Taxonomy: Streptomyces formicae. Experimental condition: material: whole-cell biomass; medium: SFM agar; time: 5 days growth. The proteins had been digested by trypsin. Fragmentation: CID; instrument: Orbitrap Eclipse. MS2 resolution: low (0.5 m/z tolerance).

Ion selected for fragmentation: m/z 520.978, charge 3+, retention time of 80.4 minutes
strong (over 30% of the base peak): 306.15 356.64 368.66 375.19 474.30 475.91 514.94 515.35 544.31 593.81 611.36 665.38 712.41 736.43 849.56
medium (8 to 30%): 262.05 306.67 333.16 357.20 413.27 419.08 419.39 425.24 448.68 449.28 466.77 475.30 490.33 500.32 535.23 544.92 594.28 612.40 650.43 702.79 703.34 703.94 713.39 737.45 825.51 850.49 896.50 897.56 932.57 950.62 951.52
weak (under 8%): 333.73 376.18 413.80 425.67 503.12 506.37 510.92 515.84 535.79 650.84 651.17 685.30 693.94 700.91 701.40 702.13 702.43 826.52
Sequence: [+304.2071]-NVFALTHVLSR
Conf.: 99%
Modifications: a TMTpro tag on the N-terminus
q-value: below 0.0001
Protein match: Circadian input-output histidine kinase CikA (KY5_2675, A0A291Q895)
Residues: 1283-1293
Observed mass: 1559.912 Da
Peak assignments:
262.05	y2
375.19	y3
474.30	y4
611.36	y5
306.15	y5²⁺
712.41	y6
356.64	y6²⁺
825.51	y7
413.27	y7²⁺
896.50	y8
448.68	y8²⁺
419.39	b1
665.38	b3
736.43	b4
849.56	b5
425.24	b5²⁺
950.62	b6
475.91	b6²⁺
544.31	b7²⁺
593.81	b8²⁺
650.43	b9²⁺
693.94	b10²⁺
500.32	b2-H2O
932.57	b6-H2O
466.77	b6-H2O²⁺
490.33	a2
514.94	precursor-H2O³⁺
376.18	y3 isotope
475.30	y4 isotope
612.40	y5 isotope
713.39	y6 isotope
737.45	b4 isotope
826.52	y7 isotope
850.49	b5 isotope
897.56	y8 isotope
951.52	b6 isotope